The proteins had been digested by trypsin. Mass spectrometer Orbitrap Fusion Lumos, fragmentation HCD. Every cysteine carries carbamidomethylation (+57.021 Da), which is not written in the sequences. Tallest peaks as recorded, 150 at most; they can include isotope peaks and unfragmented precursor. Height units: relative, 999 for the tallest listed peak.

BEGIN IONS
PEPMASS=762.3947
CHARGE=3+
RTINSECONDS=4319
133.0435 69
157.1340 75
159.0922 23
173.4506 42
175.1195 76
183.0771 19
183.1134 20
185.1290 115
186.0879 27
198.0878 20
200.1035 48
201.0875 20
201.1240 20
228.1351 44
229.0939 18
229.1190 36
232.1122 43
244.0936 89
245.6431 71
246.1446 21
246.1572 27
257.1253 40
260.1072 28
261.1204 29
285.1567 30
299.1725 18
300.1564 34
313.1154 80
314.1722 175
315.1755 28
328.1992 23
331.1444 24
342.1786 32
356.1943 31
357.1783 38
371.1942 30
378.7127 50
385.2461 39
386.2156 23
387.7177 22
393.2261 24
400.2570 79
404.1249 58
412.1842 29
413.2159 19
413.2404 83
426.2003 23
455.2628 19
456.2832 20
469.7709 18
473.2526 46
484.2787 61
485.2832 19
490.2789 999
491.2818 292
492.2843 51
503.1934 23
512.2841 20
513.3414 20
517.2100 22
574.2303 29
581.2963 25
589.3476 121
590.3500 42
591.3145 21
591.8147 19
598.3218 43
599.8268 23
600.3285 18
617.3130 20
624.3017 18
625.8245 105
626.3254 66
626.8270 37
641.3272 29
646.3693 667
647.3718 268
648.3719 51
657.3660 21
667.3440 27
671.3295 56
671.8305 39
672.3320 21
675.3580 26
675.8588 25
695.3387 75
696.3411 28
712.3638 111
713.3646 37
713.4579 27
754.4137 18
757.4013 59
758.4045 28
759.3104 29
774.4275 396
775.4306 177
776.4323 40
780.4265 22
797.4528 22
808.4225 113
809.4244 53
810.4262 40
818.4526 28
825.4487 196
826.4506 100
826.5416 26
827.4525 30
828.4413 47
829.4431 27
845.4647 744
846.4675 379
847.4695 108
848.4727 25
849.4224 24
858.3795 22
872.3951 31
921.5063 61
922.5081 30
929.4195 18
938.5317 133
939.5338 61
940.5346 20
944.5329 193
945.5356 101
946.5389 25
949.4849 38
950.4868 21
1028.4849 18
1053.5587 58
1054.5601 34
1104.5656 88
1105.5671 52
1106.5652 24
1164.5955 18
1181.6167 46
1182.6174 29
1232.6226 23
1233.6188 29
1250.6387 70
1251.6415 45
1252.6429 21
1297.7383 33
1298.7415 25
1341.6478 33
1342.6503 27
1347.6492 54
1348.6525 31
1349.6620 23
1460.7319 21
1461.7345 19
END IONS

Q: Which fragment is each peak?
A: 175.1195 = y1 +R | 246.1572 = y2 +A | 393.2261 = y3 +F | 490.2789 = y4 +P | 245.6431 = y4++ | 589.3476 = y5 +V | 646.3693 = y6 +G | 774.4275 = y7 +Q | 387.7177 = y7++ | 845.4647 = y8 +A | 944.5329 = y9 +V | 1104.5656 = y10 +C | 1232.6226 = y11 +Q | 1347.6492 = y12 +D | 1460.7319 = y13 +I | 185.1290 = b2 +LA | 314.1722 = b3 +E | 413.2404 = b4 +V | 484.2787 = b5 +A | 598.3218 = b6 +N | 712.3638 = b7 +N | 825.4487 = b8 +I | 938.5317 = b9 +I | 1053.5587 = b10 +D | 1181.6167 = b11 +Q | 1341.6478 = b12 +C | 473.2526 = y4-NH3 | 757.4013 = y7-NH3 | 828.4413 = y8-NH3 | 581.2963 = b6-NH3 | 695.3387 = b7-NH3 | 808.4225 = b8-NH3 | 921.5063 = b9-NH3 | 1164.5955 = b11-NH3 | 157.1340 = a2 | 385.2461 = a4 | 456.2832 = a5 | 797.4528 = a8 | 183.0771 = int. AE-H2O | 186.0879 = int. AN | 200.1035 = int. AQ | 201.0875 = int. AE | 201.1240 = int. EV-CO | 228.1351 = int. NI | 229.0939 = int. NN | 229.1190 = int. EV | 232.1122 = int. CV-CO | 244.0936 = int. DQ | 257.1253 = int. AQG | 260.1072 = int. CV | 285.1567 = int. VAN | 299.1725 = int. VAQ | 300.1564 = int. AEV | 331.1444 = int. CVA | 342.1786 = int. NNI | 356.1943 = int. VAQG | 357.1783 = int. IDQ | 371.1942 = int. AEVA | 404.1249 = int. DQC | 413.2159 = int. ANNI | 455.2628 = int. NNII | 503.1934 = int. DQCV | 517.2100 = int. IDQC | 133.0435 = imm(C(cam)) | 246.1446 = y4++ iso1 | 315.1755 = b3 iso1 | 485.2832 = b5 iso1 | 491.2818 = y4 iso1 | 492.2843 = y4 iso2 | 590.3500 = y5 iso1 | 647.3718 = y6 iso1 | 648.3719 = y6 iso2 | 696.3411 = b7-NH3 iso1 | 713.3646 = b7 iso1 | 758.4045 = y7-NH3 iso1 | 775.4306 = y7 iso1 | 776.4323 = y7 iso2 | 809.4244 = b8-NH3 iso1 | 810.4262 = b8-NH3 iso2 | 826.4506 = b8 iso1 | 827.4525 = b8 iso2 | 829.4431 = y8-NH3 iso1 | 846.4675 = y8 iso1 | 847.4695 = y8 iso2 | 848.4727 = y8 iso3 | 922.5081 = b9-NH3 iso1 | 939.5338 = b9 iso1 | 940.5346 = b9 iso2 | 945.5356 = y9 iso1 | 946.5389 = y9 iso2 | 1054.5601 = b10 iso1 | 1105.5671 = y10 iso1 | 1106.5652 = y10 iso2 | 1182.6174 = b11 iso1 | 1233.6188 = y11 iso1 | 1342.6503 = b12 iso1 | 1348.6525 = y12 iso1 | 1349.6620 = y12 iso2 | 1461.7345 = y13 iso1

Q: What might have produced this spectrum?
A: {"LAEVANNIIDQCVAQGVPFAR": "99%"}

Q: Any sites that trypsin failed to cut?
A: No site was missed.

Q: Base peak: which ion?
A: The peak at m/z 490.2789 is y4: the last 4 residues (PFAR), charge 1+.

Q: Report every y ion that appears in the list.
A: y1, y2, y3, y4, y5, y6, y7, y8, y9, y10, y11, y12 and y13.